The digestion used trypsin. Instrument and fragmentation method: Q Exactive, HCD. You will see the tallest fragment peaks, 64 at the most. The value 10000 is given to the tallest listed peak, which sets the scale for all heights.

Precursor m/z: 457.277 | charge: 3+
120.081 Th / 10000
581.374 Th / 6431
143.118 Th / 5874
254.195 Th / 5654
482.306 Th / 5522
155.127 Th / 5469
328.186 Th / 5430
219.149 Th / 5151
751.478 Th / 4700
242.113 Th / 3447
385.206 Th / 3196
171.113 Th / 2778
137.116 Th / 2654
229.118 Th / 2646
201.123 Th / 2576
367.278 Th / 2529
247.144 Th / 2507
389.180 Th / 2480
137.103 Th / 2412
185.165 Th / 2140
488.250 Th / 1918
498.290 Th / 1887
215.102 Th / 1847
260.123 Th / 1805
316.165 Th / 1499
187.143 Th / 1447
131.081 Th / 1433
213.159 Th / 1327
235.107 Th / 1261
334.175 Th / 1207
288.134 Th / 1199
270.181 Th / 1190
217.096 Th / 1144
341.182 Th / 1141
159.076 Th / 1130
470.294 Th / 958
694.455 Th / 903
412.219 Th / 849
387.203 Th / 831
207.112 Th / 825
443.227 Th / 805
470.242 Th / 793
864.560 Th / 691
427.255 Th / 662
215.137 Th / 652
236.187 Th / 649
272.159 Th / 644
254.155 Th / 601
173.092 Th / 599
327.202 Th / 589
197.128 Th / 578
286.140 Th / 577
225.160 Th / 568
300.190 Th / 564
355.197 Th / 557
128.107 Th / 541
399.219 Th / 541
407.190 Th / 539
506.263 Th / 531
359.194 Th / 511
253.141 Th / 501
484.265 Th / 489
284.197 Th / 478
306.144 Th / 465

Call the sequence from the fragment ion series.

The precursor at m/z 457.277 with charge 3+ has a neutral mass of 1368.809 Da.

From the C-terminus, the y series, with water plus one proton (19.018) as its origin:
y1 155.127: +136.109 = K(+8.01)
y2 254.195: +99.068 = V
y3 367.278: +113.083 = L/I
y4 482.306: +115.028 = D
y5 581.374: +99.068 = V
y6 694.455: +113.081 = L/I
y7 751.478: +57.023 = G
y8 864.560: +113.082 = L/I
Interval from the last y ion to the full peptide (MH+): 505.26 = a gap that this step does not resolve

b series, N-terminal residue first, counted from a proton (1.007):
b2 247.144: +246.137 = a gap that fits F + V (order open)
b3 334.175: +87.031 = S
b5 506.263: +172.088 = a gap that fits A + T (order open)

Result: [gap 246.137]S[gap 172.088]LGLVDLVK(+8), incomplete where a mass is shown. Any L could be I.

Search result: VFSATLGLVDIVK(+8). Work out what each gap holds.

VF weighs 246.137, for the gap of 246.137.
AT weighs 172.085, for the gap of 172.088.
The whole peptide comes to 1368.811 Da, against 1368.809 measured.

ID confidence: 99%
Explained peaks:
120.081,imm F
131.081,SA-CO internal
137.116,y1-H2O
143.118,LG-CO internal
155.127,y1
159.076,SA internal
171.113,LG internal
173.092,AT internal
185.165,LV-CO internal
187.143,TL-CO internal
197.128,TL-H2O internal
201.123,DI-CO internal
207.112,FS-CO internal
213.159,LV internal
215.102,VD internal
215.137,TL internal
217.096,FS-H2O internal
219.149,a2
229.118,DI internal
235.107,FS internal
242.113,SAT-H2O internal
247.144,b2
254.195,y2
260.123,SAT internal
270.181,GLV internal
272.159,TLG internal
284.197,LGL internal
288.134,FSA-H2O internal
306.144,FSA internal
316.165,b3-H2O
328.186,LVD internal
334.175,b3
367.278,y3
385.206,GLVD internal
387.203,b4-H2O
407.190,FSAT internal
427.255,VDIV internal
482.306,y4
488.250,b5-H2O
506.263,b5
581.374,y5
694.455,y6
751.478,y7
864.560,y8